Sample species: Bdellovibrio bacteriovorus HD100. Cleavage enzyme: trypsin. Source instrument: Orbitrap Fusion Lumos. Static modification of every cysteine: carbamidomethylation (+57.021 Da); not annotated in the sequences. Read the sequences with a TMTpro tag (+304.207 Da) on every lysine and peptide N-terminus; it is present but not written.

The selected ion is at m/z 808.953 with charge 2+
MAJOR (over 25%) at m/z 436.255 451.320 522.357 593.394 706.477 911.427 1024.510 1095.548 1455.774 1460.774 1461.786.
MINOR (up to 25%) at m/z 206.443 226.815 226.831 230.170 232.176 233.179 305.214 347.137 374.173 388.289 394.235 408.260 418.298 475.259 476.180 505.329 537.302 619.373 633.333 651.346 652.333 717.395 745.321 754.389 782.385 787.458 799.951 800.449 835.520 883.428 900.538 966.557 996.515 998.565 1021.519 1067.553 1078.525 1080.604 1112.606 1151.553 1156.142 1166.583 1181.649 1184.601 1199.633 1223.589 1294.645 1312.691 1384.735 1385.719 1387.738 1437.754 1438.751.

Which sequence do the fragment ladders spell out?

A neutral mass of 1615.891 Da follows from the precursor at m/z 808.953 with charge 2+.

From a start of water plus a proton (19.018), the y ions read from the C-terminal end:
y1 451.320: +432.302 = K(+304.21)
y2 522.357: +71.037 = A
y3 593.394: +71.037 = A
y4 706.477: +113.083 = L/I
y5 835.520: +129.043 = E
y6 966.557: +131.037 = M
y7 1080.604: +114.047 = N
y8 1181.649: +101.045 = T
MH+ exceeds the last y ion by 435.25, corresponding to M with the terminal +304.21

b ions in order from the N-terminus, measured from a proton (1.007):
b1 436.255: +435.248 = M with the terminal +304.21
b2 537.302: +101.047 = T
b3 651.346: +114.044 = N
b4 782.385: +131.039 = M
b5 911.427: +129.042 = E
b6 1024.510: +113.083 = L/I
b7 1095.548: +71.038 = A
b8 1166.583: +71.035 = A
MH+ minus water minus the last b ion: 432.31 = K(+304.21)

The peptide that matches is MTNMELAAK, with a calculated mass of 1615.892 Da. The mass differences alone cannot distinguish L from I.

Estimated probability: 0.99
Annotated peaks: {"cleaved tag": 305.214, "internal-TNM": 347.137, "internal-MEL": 374.173, "a1+": 408.260, "b1+": 436.255, "y1+": 451.320, "internal-TNME": 476.180, "y2-NH3+": 505.329, "y2+": 522.357, "b2+": 537.302, "y3+": 593.394, "b3-H2O+": 633.333, "b3+": 651.346, "y4+": 706.477, "a4+": 754.389, "b4+": 782.385, "precursor-H2O++": 799.951, "precursor-H2O++ M+1": 800.449, "y5+": 835.520, "a5+": 883.428, "b5+": 911.427, "y6+": 966.557, "a6+": 996.515, "b6+": 1024.510, "a7+": 1067.553, "b7-NH3+": 1078.525, "y7+": 1080.604, "b7+": 1095.548, "b8+": 1166.583, "y8+": 1181.649}